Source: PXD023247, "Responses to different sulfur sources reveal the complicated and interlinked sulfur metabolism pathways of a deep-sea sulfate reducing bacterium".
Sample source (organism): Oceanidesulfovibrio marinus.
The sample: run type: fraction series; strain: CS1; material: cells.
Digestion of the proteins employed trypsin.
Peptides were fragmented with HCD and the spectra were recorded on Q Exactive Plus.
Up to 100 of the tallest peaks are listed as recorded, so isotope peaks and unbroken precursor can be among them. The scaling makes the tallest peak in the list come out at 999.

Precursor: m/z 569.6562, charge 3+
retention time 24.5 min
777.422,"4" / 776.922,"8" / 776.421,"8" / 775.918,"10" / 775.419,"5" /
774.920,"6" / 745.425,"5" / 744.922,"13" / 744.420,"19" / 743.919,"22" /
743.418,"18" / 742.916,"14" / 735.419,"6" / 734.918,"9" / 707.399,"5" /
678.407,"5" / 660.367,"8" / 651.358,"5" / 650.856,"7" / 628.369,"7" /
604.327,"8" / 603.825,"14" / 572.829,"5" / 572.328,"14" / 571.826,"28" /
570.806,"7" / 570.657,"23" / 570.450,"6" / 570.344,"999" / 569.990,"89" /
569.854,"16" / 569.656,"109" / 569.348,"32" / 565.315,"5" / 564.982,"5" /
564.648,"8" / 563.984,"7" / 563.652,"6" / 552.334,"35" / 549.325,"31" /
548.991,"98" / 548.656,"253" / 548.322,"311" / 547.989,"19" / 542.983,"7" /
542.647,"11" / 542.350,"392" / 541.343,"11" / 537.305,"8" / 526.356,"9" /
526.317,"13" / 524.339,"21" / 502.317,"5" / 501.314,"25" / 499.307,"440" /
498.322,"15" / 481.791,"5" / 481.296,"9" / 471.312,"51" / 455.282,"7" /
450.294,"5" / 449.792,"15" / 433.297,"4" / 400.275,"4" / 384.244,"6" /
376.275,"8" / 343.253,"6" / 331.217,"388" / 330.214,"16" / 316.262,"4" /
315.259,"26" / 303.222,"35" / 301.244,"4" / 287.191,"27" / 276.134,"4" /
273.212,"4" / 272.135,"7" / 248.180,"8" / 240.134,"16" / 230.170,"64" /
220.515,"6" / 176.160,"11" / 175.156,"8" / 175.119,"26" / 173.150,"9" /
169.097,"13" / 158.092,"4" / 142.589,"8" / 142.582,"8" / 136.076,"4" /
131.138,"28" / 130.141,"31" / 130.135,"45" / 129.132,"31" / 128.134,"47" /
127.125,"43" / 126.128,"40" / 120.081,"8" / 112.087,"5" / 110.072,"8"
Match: [TMT6plex]-IM[Oxidation]K[TMT6plex]DEDLVNR (0.90)
PTMs: a TMT 6/10/11-plex tag on the N-terminus, oxidation on M2 and a TMT 6/10/11-plex tag on K3
Calculated monoisotopic mass: 1705.9439 Da
Precursor mass error: +1.7 ppm
Intensity explained: 32%
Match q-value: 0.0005
From protein: Acetylornithine aminotransferase (argD, A0A6P1ZEB4)
Residues: 300-309
Protein's organism: Oceanidesulfovibrio marinus
Neutral mass: 1705.947 Da
Labelled peaks:
112.087  imm. R-NH3
126.128  reporter ion
127.125  reporter ion
128.134  reporter ion
129.132  reporter ion
130.135  reporter ion
130.141  reporter ion
131.138  reporter ion
158.092  y1-NH3+
175.119  y1+
230.170  cleaved tag
272.135  y2-NH3+
315.259  a1+
316.262  a1+ iso1
343.253  b1+
481.791  b4++
501.314  y4+
502.317  y4+ iso1
537.305  b5-H2O++
548.322  prec-CH4SO+++
548.656  prec-CH4SO+++ iso1
548.991  prec-CH4SO+++ iso2
549.325  prec-CH4SO+++ iso3
563.652  prec-H2O+++
563.984  prec-NH3+++
569.656  prec+++
569.990  prec+++ iso1
603.825  b6++
604.327  b6++ iso1
660.367  b7++